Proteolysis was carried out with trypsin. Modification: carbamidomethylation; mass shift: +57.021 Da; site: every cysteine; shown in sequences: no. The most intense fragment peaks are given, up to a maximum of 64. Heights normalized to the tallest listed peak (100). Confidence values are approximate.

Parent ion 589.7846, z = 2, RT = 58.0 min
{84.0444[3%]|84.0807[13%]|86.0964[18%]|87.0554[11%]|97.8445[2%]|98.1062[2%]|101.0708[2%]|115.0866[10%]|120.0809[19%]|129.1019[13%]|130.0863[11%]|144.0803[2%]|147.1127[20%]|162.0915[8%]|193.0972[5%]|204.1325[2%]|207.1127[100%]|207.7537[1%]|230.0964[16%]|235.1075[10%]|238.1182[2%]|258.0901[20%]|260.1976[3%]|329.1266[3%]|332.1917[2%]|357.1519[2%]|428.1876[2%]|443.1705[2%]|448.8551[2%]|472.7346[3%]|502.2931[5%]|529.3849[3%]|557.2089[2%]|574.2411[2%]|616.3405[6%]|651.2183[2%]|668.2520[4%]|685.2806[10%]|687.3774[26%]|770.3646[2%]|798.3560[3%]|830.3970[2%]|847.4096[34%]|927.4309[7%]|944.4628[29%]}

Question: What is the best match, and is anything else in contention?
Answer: SFPCANNQIK 99%

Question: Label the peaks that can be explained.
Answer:
84.0444	immonium Q-NH3
84.0807	immonium K-NH3
86.0964	immonium L/I
87.0554	immonium N
101.0708	immonium Q
120.0809	immonium F
129.1019	y1-H2O
130.0863	y1-NH3
147.1127	y1
207.1127	a2
230.0964	int PC-CO
235.1075	b2
258.0901	int PC
260.1976	y2
329.1266	int PCA
357.1519	int NNQ
428.1876	int ANNQ
443.1705	int PCAN
472.7346	y8 2+
502.2931	y4
616.3405	y5
687.3774	y6
847.4096	y7
927.4309	y8-NH3
944.4628	y8

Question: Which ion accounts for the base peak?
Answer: mz=207.1127; ion=a2; description=the first 2 residues (SF), charge 1+, minus CO

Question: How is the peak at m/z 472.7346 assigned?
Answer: At m/z 472.7346 the ion is y8 2+, which denotes the last 8 residues (PCANNQIK), charge 2+.

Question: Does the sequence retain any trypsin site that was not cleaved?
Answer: No.

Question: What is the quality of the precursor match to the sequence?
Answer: Against the calculated m/z of 589.7848, the error is -0.3 ppm.